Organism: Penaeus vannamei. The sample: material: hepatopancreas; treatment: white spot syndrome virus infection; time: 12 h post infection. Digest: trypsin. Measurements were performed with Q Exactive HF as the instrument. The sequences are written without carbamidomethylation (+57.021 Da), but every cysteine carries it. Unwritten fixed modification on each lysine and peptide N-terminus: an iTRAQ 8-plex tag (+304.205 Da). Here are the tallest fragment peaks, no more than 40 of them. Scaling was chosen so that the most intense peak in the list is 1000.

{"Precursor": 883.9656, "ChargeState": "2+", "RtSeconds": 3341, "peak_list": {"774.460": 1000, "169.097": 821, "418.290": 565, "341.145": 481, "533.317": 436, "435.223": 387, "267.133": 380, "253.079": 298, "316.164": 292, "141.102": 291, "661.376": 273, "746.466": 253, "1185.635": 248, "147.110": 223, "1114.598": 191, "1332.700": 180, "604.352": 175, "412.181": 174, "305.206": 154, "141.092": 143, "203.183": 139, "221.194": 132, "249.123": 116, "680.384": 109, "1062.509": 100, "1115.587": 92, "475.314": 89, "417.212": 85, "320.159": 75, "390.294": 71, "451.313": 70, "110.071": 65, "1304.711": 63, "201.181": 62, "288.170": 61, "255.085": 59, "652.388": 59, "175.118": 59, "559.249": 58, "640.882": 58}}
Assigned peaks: 141.102 internal PA-CO | 169.097 internal PA | 249.123 y2-H2O | 267.133 y2 | 316.164 internal AFP | 320.159 y3-H2O | 341.145 internal PGAD | 390.294 a1 | 412.181 internal PGADA | 417.212 y4-H2O | 418.290 b1 | 435.223 y4 | 475.314 b2 | 559.249 internal PGADAF | 604.352 b3 | 661.376 b4 | 746.466 a5 | 774.460 b5 | 1114.598 b9 | 1185.635 b10 | 1304.711 a11 | 1332.700 b11
ID: LGEGLPGADAFPAFT (very high, 99%)
Modified residues: only the fixed ones
Chemical formula: C75[13C]7H123N18[15N]O24
Mass error: -1.5 ppm
Explained intensity: 73%
From protein: Putative vanin-like protein 1 (C7M84_010295, A0A3R7Q8P6)
Location: 456-470
Taxon: Penaeus vannamei
Measured neutral mass: 1765.917 Da